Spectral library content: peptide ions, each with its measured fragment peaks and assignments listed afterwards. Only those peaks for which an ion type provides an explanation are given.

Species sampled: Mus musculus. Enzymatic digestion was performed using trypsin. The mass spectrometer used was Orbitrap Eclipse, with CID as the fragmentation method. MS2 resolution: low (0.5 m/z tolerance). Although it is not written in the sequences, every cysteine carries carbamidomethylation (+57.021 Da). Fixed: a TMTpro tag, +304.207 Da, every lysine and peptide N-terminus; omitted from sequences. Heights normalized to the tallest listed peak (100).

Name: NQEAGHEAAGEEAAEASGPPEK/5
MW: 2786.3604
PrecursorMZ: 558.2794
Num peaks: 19
387.8 68 y4²⁺
391.2 4 a1
416.4 58 y5²⁺
451.3 36 y1
452.4 4 y1+i
460.0 43 y6²⁺
571.3 10 b8²⁺
580.4 13 y2
595.4 39 y9²⁺
606.8 10 b9²⁺
631.0 10 y10²⁺
676.3 4 b3
677.5 35 y3
678.7 5 y3+i
700.0 32 b11²⁺
764.6 100 b12²⁺
774.5 8 y4
800.1 77 b13²⁺
835.6 25 b14²⁺
Estimated probability: 99%

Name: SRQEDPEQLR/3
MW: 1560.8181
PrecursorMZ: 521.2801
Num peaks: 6
416.3 2 y3
460.8 100 b5²⁺
500.3 19 b6-H2O²⁺
637.8 8 b8²⁺
642.5 63 y5
694.4 8 b9²⁺
Estimated probability: 99%

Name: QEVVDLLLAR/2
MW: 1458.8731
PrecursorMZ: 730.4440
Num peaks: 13
562.3 12 b2
585.5 89 y5
586.5 6 y5+i
661.5 17 b3
700.4 6 y6
721.7 27 precursor-H2O²⁺
799.5 12 y7
875.5 100 b5
898.6 14 y8
988.6 11 b6
1027.7 22 y9
1214.7 5 b8
1285.8 6 b9
Estimated probability: 99%

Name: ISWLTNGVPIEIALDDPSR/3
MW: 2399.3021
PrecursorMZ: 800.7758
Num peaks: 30
359.3 14 y3
418.4 10 b1
453.3 10 b5²⁺
474.3 13 y4
571.2 8 y5-H2O
604.4 13 y11-H2O²⁺
613.3 44 y11²⁺
673.4 7 b3-H2O
691.5 13 b3
692.4 5 b3+i
702.4 17 y6
703.3 7 y6+i
773.4 13 y7
774.4 7 y7+i
814.8 10 b12²⁺
850.3 39 b13²⁺
886.4 7 y8
905.7 8 b5
906.9 19 b14²⁺
964.3 9 b15²⁺
1015.5 7 y9
1016.5 5 y9+i
1019.6 4 b6
1076.6 9 b7
1158.7 4 b8-NH3
1175.7 53 b8
1207.6 20 y11-H2O
1208.6 10 y11-H2O+i
1225.6 100 y11
1226.6 73 y11+i
Estimated probability: 99%

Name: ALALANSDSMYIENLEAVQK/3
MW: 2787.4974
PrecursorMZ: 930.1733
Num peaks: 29
451.5 22 y1
489.5 3 b2
560.4 5 b3
561.5 9 y2-H2O
579.6 65 y2
640.0 6 b10²⁺
673.5 6 b4
678.6 15 y3
679.7 4 y3+i
721.6 10 b11²⁺
744.6 6 b5
745.5 3 b5+i
749.5 20 y4
858.7 12 b6
878.6 20 y5
879.6 9 y5+i
956.4 100 b15²⁺
991.7 4 y6
1020.5 18 b16²⁺
1055.9 21 b17²⁺
1105.9 89 y7 or b18²⁺
1234.7 3 y8
1278.7 7 b10
1279.6 6 b10+i
1441.8 6 b11
1554.8 9 b12
1555.9 10 b12+i
1684.0 5 b13
1685.0 3 b13+i
Estimated probability: 99%